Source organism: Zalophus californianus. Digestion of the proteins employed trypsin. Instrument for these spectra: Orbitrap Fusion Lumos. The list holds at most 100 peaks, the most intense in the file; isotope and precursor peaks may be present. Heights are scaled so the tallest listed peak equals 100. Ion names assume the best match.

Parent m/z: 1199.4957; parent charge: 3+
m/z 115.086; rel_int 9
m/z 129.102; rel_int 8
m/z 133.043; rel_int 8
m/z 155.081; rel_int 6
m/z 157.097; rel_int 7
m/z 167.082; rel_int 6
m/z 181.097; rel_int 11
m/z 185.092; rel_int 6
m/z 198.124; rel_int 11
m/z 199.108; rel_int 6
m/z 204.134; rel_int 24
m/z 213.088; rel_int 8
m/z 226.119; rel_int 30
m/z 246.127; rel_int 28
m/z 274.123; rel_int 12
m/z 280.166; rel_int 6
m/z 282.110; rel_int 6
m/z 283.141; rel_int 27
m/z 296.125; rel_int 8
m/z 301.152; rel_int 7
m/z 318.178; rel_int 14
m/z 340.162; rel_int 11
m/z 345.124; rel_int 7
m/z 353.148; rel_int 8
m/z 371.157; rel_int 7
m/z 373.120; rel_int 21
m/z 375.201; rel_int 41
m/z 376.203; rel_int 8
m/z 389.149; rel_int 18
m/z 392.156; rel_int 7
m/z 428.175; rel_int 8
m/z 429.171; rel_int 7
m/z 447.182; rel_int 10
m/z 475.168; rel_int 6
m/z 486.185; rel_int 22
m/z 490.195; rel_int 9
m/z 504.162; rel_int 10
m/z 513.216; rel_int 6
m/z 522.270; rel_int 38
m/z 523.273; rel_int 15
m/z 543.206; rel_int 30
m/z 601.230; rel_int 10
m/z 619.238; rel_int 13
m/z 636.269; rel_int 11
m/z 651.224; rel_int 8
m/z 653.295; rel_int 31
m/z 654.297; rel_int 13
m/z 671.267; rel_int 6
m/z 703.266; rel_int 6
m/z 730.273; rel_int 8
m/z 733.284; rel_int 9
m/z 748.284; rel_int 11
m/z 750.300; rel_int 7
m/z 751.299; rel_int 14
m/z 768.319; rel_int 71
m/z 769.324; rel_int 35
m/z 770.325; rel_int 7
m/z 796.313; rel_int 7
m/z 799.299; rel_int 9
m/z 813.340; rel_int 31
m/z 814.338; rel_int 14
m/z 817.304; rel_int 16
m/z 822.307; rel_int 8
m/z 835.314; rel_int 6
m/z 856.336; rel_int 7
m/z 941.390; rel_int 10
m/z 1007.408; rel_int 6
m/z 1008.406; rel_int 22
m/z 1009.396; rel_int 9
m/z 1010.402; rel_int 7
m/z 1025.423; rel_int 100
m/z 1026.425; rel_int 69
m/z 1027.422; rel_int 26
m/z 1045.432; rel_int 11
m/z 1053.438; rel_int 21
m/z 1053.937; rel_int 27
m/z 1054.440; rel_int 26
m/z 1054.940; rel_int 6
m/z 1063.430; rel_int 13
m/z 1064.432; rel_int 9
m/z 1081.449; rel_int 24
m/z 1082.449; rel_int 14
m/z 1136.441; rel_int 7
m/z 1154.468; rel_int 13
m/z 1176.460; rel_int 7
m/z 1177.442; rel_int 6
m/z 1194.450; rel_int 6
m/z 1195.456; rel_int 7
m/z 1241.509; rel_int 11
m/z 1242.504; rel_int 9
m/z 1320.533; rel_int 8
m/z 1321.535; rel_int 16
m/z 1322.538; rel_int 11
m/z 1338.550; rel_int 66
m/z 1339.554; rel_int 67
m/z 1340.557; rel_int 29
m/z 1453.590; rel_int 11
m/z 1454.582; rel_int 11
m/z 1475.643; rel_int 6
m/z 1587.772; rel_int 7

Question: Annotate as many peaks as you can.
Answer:
204.13	y2 +GK
318.18	y3 +N
375.20	y4 +G
522.27	y5 +F
813.34	y7 +C[+57.0215]M
1025.42	y9 +PD
513.22	y9++
1154.47	y10 +E
1241.51	y11 +S
1338.55	y12 +P
1453.59	y13 +D
1053.44	y20++
274.12	b2 +C[+57.0215]L
389.15	b3 +D
490.20	b4 +T
619.24	b5 +E
748.28	b6 +E
835.31	b7 +S
1194.45	b11
129.10	y1-H2O
301.15	y3-NH3
796.31	y7-NH3
1007.41	y9-H2O
1008.41	y9-NH3
1136.44	y10-H2O
1320.53	y12-H2O
1321.54	y12-NH3
601.23	b5-H2O
730.27	b6-H2O
817.30	b7-H2O
1176.46	b11-H2O
1177.44	b11-NH3
133.04	a1
246.13	a2
155.08	GP internal
157.10	SP-CO internal
167.08	SP-H2O internal
181.10	PT-H2O internal
185.09	SP internal
198.12	PQ-CO internal
199.11	PT internal
213.09	DP internal
226.12	PQ internal
283.14	PQG internal
371.16	PSGE internal
373.12	PDC[+57.0215] internal
475.17	DTEE internal
486.19	PSGED internal
504.16	PDC[+57.0215]M internal
651.22	PDC[+57.0215]MF internal
376.20	y4 iso1
523.27	y5 iso1
814.34	y7 iso1
1026.43	y9 iso1
1027.42	y9 iso2
1053.94	y20++ iso1
1054.44	y20++ iso2
1054.94	y20++ iso3
1195.46	b11 iso1
1242.50	y11 iso1
1322.54	y12-NH3 iso1
1339.55	y12 iso1
1340.56	y12 iso2
1454.58	y13 iso1

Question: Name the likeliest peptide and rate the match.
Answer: C[+57.0215]LDTEESGTNSPTVPQGPSGEDPSEPDC[+57.0215]MFGNGK (confidence 99%)